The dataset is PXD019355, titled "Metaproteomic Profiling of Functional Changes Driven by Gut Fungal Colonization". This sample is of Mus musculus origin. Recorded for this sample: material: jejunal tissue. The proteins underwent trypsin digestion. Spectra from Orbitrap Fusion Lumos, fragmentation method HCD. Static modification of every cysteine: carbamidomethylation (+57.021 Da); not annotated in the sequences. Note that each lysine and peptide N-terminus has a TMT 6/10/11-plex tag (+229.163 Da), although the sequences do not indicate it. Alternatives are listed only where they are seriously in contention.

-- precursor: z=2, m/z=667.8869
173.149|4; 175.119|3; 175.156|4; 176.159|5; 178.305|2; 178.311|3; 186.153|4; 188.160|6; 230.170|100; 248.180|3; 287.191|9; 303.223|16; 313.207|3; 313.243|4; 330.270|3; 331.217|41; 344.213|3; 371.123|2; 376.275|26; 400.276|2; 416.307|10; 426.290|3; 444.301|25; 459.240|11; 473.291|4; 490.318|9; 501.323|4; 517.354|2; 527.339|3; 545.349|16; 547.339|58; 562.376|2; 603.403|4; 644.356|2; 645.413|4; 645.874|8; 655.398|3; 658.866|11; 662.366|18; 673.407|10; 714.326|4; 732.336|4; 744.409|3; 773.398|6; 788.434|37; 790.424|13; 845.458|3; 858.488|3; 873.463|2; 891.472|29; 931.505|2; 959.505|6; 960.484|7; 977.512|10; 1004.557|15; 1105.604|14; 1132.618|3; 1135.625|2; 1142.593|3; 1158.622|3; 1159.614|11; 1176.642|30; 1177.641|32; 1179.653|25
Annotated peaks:
| m/z | ion |
|---|---|
| 376.275 | y1 +K |
| 490.318 | y2 +N |
| 547.339 | y3 +G |
| 662.366 | y4 +D |
| 790.424 | y5 +Q |
| 891.472 | y6 +T |
| 1004.557 | y7 +I |
| 331.217 | b1 +T |
| 444.301 | b2 +I |
| 545.349 | b3 +T |
| 673.407 | b4 +Q |
| 788.434 | b5 +D |
| 845.458 | b6 +G |
| 959.505 | b7 +N |
| 473.291 | y2-NH3 |
| 644.356 | y4-H2O |
| 773.398 | y5-NH3 |
| 873.463 | y6-H2O |
| 426.290 | b2-H2O |
| 527.339 | b3-H2O |
| 655.398 | b4-H2O |
| 303.223 | a1 |
| 416.307 | a2 |
| 517.354 | a3 |
| 645.413 | a4 |
| 931.505 | a7 |
| 230.170 | cleaved tag |
Leading candidate: TITQDGNK (99%)
PTMs: only the fixed ones
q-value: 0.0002
From protein: Fatty acid-binding protein, intestinal (Fabp2, P55050)
Cleavage: one end was not made by the enzyme
Stretches of unproven order: none